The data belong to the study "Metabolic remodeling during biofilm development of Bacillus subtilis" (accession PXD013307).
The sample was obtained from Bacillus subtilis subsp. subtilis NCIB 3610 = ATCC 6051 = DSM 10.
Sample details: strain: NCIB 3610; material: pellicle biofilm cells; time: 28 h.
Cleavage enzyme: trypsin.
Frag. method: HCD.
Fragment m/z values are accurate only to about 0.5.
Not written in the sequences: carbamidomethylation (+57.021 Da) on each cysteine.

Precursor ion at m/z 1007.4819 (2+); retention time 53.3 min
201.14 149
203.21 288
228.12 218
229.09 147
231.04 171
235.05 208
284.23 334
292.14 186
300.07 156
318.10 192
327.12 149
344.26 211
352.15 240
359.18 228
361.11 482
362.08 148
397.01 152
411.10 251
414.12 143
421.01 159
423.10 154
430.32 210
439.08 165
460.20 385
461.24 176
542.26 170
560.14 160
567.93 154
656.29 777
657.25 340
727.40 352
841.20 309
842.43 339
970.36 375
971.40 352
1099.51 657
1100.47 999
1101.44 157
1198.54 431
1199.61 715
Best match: VMSM(ox)GFFVEENAPVVWR
How sure: 0.99
Mods: oxidation on M4; Chemical formula: C92H136N22O25S2; Theoretical neutral mass: 2012.9488 Da; Mass error: +0.2 ppm; Cleavages seen: 9 of 16; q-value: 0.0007; Organism: Bacillus subtilis; Precursor neutral mass: 2012.949 Da; Order taken from the database: V1-M2, M4-F7, E10-N11, P13-V14, W16-R17
Ion assignments: {"b2": 231.04, "b3-H2O": 300.07, "b3": 318.10, "y2": 361.11, "y2 isotope": 362.08, "y3": 460.20, "y4-NH3": 542.26, "y5": 656.29, "y5 isotope": 657.25, "y6": 727.40, "y8": 970.36, "y9": 1099.51, "y10": 1198.54}